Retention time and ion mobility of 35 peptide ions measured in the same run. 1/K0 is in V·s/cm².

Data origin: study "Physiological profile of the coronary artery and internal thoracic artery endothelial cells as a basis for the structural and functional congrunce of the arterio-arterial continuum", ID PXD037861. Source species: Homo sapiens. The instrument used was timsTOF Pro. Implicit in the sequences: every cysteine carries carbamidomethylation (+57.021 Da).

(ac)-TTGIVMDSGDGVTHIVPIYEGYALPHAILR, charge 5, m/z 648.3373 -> 1/K0 0.968, RT 33.6 min
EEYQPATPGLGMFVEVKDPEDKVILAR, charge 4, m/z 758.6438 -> 1/K0 1.036, RT 33.1 min
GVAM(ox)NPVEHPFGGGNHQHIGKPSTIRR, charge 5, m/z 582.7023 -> 1/K0 0.922, RT 13.7 min
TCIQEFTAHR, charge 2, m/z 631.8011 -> 1/K0 0.950, RT 14.1 min
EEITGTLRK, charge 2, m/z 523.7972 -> 1/K0 0.859, RT 9.6 min
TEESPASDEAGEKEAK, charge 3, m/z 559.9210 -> 1/K0 0.871, RT 7.0 min
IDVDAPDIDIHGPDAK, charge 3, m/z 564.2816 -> 1/K0 0.886, RT 22.8 min
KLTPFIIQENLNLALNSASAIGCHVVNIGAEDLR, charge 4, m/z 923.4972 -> 1/K0 1.078, RT 46.5 min
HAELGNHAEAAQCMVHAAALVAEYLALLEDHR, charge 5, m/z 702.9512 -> 1/K0 1.001, RT 46.6 min
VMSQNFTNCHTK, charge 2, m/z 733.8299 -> 1/K0 1.011, RT 9.5 min
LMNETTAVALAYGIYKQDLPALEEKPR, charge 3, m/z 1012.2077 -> 1/K0 1.221, RT 40.0 min
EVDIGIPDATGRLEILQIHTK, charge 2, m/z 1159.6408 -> 1/K0 1.274, RT 33.0 min
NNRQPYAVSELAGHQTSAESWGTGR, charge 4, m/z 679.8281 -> 1/K0 0.959, RT 20.1 min
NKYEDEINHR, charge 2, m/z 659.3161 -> 1/K0 0.956, RT 8.7 min
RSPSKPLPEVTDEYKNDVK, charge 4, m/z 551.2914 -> 1/K0 0.892, RT 14.0 min
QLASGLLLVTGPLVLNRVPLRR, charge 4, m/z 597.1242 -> 1/K0 0.922, RT 38.2 min
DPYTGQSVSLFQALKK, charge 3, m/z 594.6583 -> 1/K0 0.903, RT 29.0 min
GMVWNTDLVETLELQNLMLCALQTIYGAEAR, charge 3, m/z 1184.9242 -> 1/K0 1.165, RT 47.7 min
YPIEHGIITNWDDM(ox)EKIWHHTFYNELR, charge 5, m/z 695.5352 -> 1/K0 0.971, RT 31.5 min
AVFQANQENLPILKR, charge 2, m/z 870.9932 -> 1/K0 1.151, RT 24.5 min
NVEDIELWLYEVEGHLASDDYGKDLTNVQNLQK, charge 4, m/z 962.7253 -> 1/K0 1.154, RT 46.5 min
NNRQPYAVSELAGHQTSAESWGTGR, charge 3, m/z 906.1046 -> 1/K0 1.005, RT 20.1 min
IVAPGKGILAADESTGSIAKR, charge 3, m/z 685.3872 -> 1/K0 1.023, RT 19.0 min
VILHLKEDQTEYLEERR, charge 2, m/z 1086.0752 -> 1/K0 1.246, RT 18.8 min
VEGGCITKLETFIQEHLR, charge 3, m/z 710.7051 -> 1/K0 0.969, RT 38.2 min
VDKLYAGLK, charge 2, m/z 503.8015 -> 1/K0 0.882, RT 13.4 min
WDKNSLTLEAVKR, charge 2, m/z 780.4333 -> 1/K0 1.086, RT 18.8 min
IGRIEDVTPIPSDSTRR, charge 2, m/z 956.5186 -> 1/K0 1.176, RT 17.7 min
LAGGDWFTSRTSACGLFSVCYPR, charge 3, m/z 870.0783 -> 1/K0 1.070, RT 30.6 min
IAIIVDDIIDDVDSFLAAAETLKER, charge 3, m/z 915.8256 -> 1/K0 1.152, RT 47.6 min
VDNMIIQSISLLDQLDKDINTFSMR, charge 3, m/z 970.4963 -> 1/K0 1.064, RT 47.3 min
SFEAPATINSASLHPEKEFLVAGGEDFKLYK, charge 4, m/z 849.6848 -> 1/K0 1.116, RT 32.2 min
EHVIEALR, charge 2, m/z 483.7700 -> 1/K0 0.865, RT 11.7 min
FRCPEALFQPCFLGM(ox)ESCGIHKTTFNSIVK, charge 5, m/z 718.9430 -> 1/K0 0.992, RT 33.4 min
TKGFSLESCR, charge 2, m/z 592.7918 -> 1/K0 0.931, RT 12.3 min